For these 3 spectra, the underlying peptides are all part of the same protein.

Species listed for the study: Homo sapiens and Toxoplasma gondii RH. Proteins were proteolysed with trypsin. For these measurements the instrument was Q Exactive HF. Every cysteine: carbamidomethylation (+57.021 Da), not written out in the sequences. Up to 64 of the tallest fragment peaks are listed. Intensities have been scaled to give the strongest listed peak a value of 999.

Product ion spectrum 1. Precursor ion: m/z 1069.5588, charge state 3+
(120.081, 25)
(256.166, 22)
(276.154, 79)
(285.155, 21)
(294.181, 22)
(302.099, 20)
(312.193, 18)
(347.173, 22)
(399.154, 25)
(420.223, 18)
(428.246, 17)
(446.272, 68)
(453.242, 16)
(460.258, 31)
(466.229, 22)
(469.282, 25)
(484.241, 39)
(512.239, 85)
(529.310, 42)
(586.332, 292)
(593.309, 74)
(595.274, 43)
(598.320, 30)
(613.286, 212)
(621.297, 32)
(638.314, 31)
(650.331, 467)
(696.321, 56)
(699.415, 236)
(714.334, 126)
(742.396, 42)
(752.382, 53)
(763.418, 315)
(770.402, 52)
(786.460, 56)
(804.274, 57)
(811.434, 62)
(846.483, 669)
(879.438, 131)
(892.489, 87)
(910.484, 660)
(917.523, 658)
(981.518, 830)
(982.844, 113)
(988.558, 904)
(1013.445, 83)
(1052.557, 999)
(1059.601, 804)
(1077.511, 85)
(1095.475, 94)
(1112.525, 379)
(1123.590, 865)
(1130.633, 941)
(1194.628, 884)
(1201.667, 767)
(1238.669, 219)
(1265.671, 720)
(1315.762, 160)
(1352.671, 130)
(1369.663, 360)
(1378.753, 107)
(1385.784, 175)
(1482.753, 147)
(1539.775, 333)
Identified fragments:
120.081	F immonium
256.166	int(AAL)
285.155	int(AAAA)
294.181	int(PLT-H2O)
302.099	b3
312.193	int(PLT)
347.173	int(GFAA)
399.154	b4
446.272	y4
484.241	a5
512.239	b5
529.310	y5-CH4SO
586.332	y6-CH4SO
593.309	y5
595.274	b6-H2O
598.320	int(PLTTGQ)
613.286	b6
650.331	y6
696.321	b7-H2O
699.415	y7-CH4SO
714.334	b7
763.418	y7
846.483	y8-CH4SO
910.484	y8
917.523	y9-CH4SO
981.518	y9
988.558	y10-CH4SO
1013.445	b10
1052.557	y10
1059.601	y11-CH4SO
1112.525	b11
1123.590	y11
1130.633	y12-CH4SO
1194.628	y12
1201.667	y13-CH4SO
1238.669	y26-NH3(2+)
1265.671	y13
1369.663	b14
1378.753	y14
1385.784	y15-CH4SO
1482.753	b15
1539.775	b16
Interpretation: GDEPLTTGQNVGTVLGFAALAAAAAFLGM(ox)GLTR (prob. 99%)

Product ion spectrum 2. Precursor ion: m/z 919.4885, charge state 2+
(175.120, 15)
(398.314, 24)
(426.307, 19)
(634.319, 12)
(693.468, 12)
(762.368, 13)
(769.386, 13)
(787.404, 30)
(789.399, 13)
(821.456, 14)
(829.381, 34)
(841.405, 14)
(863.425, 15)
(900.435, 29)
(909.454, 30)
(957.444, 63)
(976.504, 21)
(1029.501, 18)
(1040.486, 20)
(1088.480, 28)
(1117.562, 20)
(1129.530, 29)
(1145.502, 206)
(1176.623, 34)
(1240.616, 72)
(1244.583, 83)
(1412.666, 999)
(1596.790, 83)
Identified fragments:
175.120	y1
398.314	a4
426.307	b4
693.468	b7
829.381	y7
900.435	y8
957.444	y9
1088.480	y10
1145.502	y11
1244.583	y12
1412.666	y14
1596.790	y16
Interpretation: KLALPAVGMGASYFAADR (prob. 99%)

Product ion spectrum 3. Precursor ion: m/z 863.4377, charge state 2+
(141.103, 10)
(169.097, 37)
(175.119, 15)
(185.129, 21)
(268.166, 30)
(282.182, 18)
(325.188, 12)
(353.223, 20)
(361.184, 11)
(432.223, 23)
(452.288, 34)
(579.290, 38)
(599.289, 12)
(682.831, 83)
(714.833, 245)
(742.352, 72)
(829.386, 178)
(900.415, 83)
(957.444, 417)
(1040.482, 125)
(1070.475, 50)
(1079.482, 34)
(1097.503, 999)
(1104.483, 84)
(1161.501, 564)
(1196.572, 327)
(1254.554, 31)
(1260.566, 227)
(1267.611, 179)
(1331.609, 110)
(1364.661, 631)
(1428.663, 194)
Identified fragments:
141.103	int(PA-CO)
169.097	int(PA)
175.119	y1
185.129	b2
268.166	int(PAV)
282.182	int(ALP)
325.188	int(PAVG)
361.184	y3
432.223	y4
579.290	y5
682.831	y14-CH4SO(2+)
714.833	y14(2+)
742.352	y6
829.386	y7
900.415	y8
957.444	y9
1040.482	y10-CH4SO
1097.503	y11-CH4SO
1104.483	y10
1161.501	y11
1196.572	y12-CH4SO
1260.566	y12
1267.611	y13-CH4SO
1331.609	y13
1364.661	y14-CH4SO
1428.663	y14
Interpretation: LALPAVGM(ox)GASYFAADR (prob. 99%)

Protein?
Dense granule protein 7 (GRA7, O00933, Toxoplasma gondii).

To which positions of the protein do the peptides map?
KLALPAVGMGASYFAADR (142-159), LALPAVGMGASYFAADR (143-159), GDEPLTTGQNVGTVLGFAALAAAAAFLGMGLTR (171-203).

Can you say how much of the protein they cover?
51 of 236 amino acid residues (22%).